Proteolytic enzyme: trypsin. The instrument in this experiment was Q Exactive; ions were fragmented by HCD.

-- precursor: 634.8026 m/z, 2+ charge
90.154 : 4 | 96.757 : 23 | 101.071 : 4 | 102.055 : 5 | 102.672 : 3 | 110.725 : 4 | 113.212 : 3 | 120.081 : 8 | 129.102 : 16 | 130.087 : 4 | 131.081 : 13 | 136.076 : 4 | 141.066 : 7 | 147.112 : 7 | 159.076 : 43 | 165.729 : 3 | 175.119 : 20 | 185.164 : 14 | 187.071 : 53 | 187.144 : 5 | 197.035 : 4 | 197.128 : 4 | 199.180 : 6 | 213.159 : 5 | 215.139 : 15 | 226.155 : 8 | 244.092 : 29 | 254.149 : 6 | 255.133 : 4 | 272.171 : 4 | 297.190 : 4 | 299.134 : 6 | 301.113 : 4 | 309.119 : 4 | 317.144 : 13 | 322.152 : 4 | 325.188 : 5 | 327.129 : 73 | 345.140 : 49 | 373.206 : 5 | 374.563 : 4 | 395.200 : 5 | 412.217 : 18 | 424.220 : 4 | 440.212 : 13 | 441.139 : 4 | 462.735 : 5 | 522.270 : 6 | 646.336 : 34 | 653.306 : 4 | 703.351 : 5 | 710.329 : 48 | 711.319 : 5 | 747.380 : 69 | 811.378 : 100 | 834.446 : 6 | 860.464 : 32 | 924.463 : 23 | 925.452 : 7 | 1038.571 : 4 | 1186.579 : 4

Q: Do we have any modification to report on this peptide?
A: Yes, namely oxidation on M11.

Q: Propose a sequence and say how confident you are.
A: DAGTITGMTVM[+15.9949]R (prob. 0.98)

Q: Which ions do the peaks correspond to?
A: 811.378 [y(7)], 327.129 [b(4)-H2O], 747.380 [y(7)-CH4SO], 187.071 [b(2)], 345.140 [b(4)], 710.329 [y(6)], 159.076 [a(2)], 646.336 [y(6)-CH4SO], 860.464 [y(8)-CH4SO], 244.092 [b(3)], 924.463 [y(8)], 175.119 [y(1)], 215.139 [internal TI], 440.212 [b(5)-H2O], 317.144 [a(4)], 522.270 [y(4)], 462.735 [y(8)(2+)], 187.144 [internal TI-CO], 373.206 [internal GTIT], 653.306 [y(5)], 322.152 [y(2)], 197.128 [internal TI-H2O]

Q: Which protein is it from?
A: Endoplasmic reticulum chaperone BIP (TRIADDRAFT_63625, B3RNC0, Trichoplax adhaerens), residues 187 to 198.

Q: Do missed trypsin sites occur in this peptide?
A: Missed cleavages: none.